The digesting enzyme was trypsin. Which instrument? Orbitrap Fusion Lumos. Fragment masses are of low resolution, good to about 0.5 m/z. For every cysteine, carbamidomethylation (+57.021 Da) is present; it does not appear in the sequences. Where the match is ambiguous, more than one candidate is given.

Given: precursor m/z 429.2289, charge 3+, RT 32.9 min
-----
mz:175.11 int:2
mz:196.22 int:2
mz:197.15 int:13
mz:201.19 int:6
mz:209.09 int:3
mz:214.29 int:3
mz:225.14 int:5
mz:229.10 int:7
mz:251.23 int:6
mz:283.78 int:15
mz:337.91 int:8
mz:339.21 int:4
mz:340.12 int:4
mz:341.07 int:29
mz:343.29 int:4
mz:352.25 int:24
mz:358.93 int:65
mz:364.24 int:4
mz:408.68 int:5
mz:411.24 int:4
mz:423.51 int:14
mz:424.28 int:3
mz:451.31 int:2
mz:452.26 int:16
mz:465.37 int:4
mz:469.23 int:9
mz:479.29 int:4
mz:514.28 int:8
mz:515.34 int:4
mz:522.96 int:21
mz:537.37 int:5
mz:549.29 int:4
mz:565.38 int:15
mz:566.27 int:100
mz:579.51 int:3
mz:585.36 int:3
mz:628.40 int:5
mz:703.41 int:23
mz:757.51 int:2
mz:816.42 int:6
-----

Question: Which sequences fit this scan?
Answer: QLDLLHPMYR
Estimated confidence: almost certain, 99%

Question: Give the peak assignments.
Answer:
* 175.11 = y1
* 225.14 = b2-17
* 339.21 = b3-18
* 408.68 = y6(2+)
* 423.51 = p-18(3+)
* 451.31 = y3-18
* 452.26 = b4-18
* 465.37 = y7(2+)
* 469.23 = y3
* 522.96 = y8(2+)
* 549.29 = y4-17
* 565.38 = b5-18
* 566.27 = y4
* 579.51 = y9(2+)
* 703.41 = y5
* 816.42 = y6

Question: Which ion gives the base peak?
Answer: That peak, m/z 566.27, is y4: the last 4 residues (PMYR), charge 1+.